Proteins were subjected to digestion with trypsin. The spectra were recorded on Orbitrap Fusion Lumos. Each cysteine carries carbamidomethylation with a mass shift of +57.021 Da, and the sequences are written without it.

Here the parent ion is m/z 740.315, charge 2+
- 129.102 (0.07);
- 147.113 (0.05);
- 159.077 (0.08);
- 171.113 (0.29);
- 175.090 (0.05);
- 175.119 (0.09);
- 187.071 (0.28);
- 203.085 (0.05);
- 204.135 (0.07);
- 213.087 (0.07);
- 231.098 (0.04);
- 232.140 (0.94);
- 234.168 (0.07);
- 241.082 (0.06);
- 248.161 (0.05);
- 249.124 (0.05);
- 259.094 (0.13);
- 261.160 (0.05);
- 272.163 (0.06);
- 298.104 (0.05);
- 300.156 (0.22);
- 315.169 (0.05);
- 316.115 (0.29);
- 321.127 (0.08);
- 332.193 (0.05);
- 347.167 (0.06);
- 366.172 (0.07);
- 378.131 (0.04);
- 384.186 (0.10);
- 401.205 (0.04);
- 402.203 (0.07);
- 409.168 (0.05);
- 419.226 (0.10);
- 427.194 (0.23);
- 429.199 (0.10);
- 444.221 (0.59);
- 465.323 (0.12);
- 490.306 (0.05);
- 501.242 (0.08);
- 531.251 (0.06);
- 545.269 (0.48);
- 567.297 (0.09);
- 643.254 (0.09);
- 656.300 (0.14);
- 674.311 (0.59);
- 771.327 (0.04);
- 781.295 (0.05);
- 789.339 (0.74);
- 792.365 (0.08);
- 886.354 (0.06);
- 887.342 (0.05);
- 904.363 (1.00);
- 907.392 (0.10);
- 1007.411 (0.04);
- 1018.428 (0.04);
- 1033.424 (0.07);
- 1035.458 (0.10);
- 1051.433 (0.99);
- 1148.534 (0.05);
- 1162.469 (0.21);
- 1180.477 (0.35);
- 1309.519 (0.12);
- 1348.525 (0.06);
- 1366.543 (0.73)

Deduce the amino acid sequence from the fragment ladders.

The precursor at m/z 740.315 with charge 2+ has a neutral mass of 1478.615 Da.

y ions, from the C-terminus, starting at water plus a proton (19.018):
y1 175.119: +156.101 = R
y2 232.140: +57.021 = G
y3 347.167: +115.027 = D
y4 444.221: +97.054 = P
y5 545.269: +101.048 = T
y6 674.311: +129.042 = E
y7 789.339: +115.028 = D
y8 904.363: +115.024 = D
y9 1051.433: +147.070 = F
y10 1180.477: +129.044 = E
y11 1309.519: +129.042 = E
y12 1366.543: +57.024 = G
Gap between the last y ion and the whole peptide (MH+): 113.08 = L/I

b ions: N-terminus first, starting mass one proton (1.007):
b2 171.113: +170.106 = a gap that may be A + V, or G + L/I (this step gives no order)
b3 300.156: +129.043 = E
b4 429.199: +129.043 = E

So the match is IGEEFDDETPDGR, and its mass works out to 1478.616 Da. Note that the steps do not separate L from I.

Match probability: 99%
Annotation: 159.077 is internal GE-CO, 171.113 is b2, 175.119 is y1, 187.071 is internal GE, 213.087 is internal PD, 231.098 is internal ET, 232.140 is y2, 241.082 is internal EE-H2O, 259.094 is internal EE, 272.163 is a3, 298.104 is internal GEE-H2O, 300.156 is b3, 316.115 is internal GEE, 347.167 is y3, 378.131 is internal FDD, 401.205 is a4, 427.194 is y4-NH3, 429.199 is b4, 444.221 is y4, 545.269 is y5, 656.300 is y6-H2O, 674.311 is y6, 771.327 is y7-H2O, 789.339 is y7, 886.354 is y8-H2O, 887.342 is y8-NH3, 904.363 is y8, 1033.424 is y9-H2O, 1051.433 is y9, 1162.469 is y10-H2O, 1180.477 is y10, 1309.519 is y11, 1348.525 is y12-H2O, 1366.543 is y12